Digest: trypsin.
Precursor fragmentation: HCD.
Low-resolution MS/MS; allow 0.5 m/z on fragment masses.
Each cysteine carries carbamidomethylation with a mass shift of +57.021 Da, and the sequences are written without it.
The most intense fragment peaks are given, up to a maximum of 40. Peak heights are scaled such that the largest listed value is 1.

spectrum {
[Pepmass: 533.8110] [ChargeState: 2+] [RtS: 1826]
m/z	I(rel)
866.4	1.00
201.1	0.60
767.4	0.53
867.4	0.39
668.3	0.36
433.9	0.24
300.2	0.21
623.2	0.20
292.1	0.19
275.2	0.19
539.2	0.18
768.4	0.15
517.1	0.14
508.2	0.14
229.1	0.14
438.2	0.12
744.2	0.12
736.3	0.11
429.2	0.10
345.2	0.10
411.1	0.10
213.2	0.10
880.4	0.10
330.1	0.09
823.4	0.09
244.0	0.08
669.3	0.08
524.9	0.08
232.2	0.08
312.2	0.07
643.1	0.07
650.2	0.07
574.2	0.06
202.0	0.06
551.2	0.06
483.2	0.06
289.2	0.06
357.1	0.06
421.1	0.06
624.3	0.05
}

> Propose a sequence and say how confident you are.
#1 TVVVETYKK - very high

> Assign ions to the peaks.
| m/z | ion |
|---|---|
| 201.1 | b2 |
| 275.2 | y2 |
| 300.2 | b3 |
| 421.1 | y3-NH3 |
| 433.9 | y7(2+) |
| 438.2 | y3 |
| 483.2 | y8(2+) |
| 524.9 | precursor-H2O(2+) |
| 539.2 | y4 |
| 650.2 | y5-H2O |
| 668.3 | y5 |
| 669.3 | y5 13C |
| 767.4 | y6 |
| 768.4 | y6 13C |
| 866.4 | y7 |
| 867.4 | y7 13C |